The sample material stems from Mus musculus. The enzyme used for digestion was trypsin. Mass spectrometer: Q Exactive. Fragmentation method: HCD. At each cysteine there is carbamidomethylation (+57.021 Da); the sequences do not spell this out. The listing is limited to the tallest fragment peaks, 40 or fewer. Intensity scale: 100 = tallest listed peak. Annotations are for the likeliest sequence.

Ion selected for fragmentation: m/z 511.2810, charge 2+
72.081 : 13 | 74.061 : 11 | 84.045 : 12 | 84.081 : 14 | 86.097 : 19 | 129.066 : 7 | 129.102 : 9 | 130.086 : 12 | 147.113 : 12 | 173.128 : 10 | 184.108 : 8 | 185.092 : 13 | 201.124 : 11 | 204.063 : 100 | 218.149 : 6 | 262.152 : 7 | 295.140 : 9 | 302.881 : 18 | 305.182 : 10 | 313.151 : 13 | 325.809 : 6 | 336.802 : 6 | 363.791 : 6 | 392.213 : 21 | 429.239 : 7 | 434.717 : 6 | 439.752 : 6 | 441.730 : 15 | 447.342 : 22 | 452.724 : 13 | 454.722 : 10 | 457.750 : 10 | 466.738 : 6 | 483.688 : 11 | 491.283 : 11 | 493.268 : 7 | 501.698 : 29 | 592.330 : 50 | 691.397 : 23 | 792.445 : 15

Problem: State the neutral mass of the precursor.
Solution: Neutral mass = 2 × (m/z − 1.00728) = 1020.547 Da.

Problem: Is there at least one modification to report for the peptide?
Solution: No, none.

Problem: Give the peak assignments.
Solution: imm. V (72.081), imm. T (74.061), imm. K-NH3 (84.081), b2 (129.066), y1-H2O (129.102), y1-NH3 (130.086), y1 (147.113), y2-NH3 (201.124), y2 (218.149), y3 (305.182), b4-H2O (313.151), y4 (392.213), y5 (491.283), y6 (592.330), y7 (691.397), y8 (792.445)

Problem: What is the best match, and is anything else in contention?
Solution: AGTTVTVSSAK 99%

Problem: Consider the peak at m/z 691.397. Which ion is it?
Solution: m/z 691.397: y7, the last 7 residues (VTVSSAK), charge 1+.

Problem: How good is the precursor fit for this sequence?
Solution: The calculated m/z is 511.2798, so the error is +2.3 ppm.